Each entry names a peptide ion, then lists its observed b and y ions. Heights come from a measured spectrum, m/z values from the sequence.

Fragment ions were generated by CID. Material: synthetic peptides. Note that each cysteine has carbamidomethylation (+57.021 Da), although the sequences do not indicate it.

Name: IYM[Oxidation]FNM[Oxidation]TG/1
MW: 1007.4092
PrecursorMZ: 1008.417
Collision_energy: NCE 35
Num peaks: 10
324.122 2 y3
424.190 34 b3
438.165 11 y4
571.258 28 b4
585.234 43 y5
685.301 41 b5
732.269 77 y6
832.337 100 b6
895.332 32 y7
933.384 74 b7

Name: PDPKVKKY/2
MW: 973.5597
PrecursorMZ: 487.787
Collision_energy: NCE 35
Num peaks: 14
182.081 5 y1
213.087 39 b2
269.155 2 b5^2+
310.140 7 b3
333.203 1 b6^2+
381.747 100 y6^2+
397.250 34 b7^2+
438.235 5 b4
439.261 4 y7^2+
537.303 8 b5
665.398 8 b6
762.487 67 y6
793.493 3 b7
877.514 1 y7

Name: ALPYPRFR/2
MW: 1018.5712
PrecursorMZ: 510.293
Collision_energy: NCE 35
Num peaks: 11
175.119 3 y1
185.128 2 b2
288.174 6 y4^2+
322.187 1 y2
369.706 1 y5^2+
418.232 100 y6^2+
474.774 6 y7^2+
575.341 9 y4
738.405 2 y5
835.457 9 y6
845.467 2 b7

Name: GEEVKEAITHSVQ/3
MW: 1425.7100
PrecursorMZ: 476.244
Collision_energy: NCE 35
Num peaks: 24
147.076 13 y1
187.071 15 b2
286.145 1 y5^2+
316.114 3 b3
333.177 1 y3
342.687 6 y6^2+
372.182 10 b7^2+
378.206 2 y7^2+
415.182 15 b4
428.724 12 b8^2+
442.727 3 y8^2+
506.775 8 y9^2+
543.277 1 b5
547.777 6 b10^2+
556.309 13 y10^2+
571.283 30 y5
591.293 6 b11^2+
620.830 65 y11^2+
640.828 100 b12^2+
672.320 2 b6
684.367 9 y6
685.352 4 y12^2+
743.357 13 b7
856.441 1 b8

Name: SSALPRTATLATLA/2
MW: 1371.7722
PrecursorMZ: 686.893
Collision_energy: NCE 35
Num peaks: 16
246.108 7 b3
359.193 16 b4
507.801 21 y10^2+
564.343 8 y11^2+
585.828 7 b12^2+
589.356 1 y6
599.861 1 y12^2+
642.370 6 b13^2+
643.377 6 y13^2+
660.393 6 y7
784.431 1 b8
917.541 3 y9
1014.594 100 y10
1127.678 2 y11
1170.648 2 b12
1198.715 2 y12

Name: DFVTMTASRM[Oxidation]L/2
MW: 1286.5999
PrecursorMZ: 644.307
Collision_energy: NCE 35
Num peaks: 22
263.103 22 b2
279.137 27 y2
362.171 20 b3
413.202 2 y7^2+
435.238 27 y3
463.219 19 b4
505.242 33 b9^2+
513.260 51 y9^2+
522.270 65 y4
578.760 100 b10^2+
586.794 8 y10^2+
593.308 44 y5
594.259 32 b5
694.355 75 y6
695.307 39 b6
766.344 21 b7
825.396 31 y7
853.376 15 b8
926.443 63 y8
1009.477 73 b9
1025.512 10 y9
1156.513 12 b10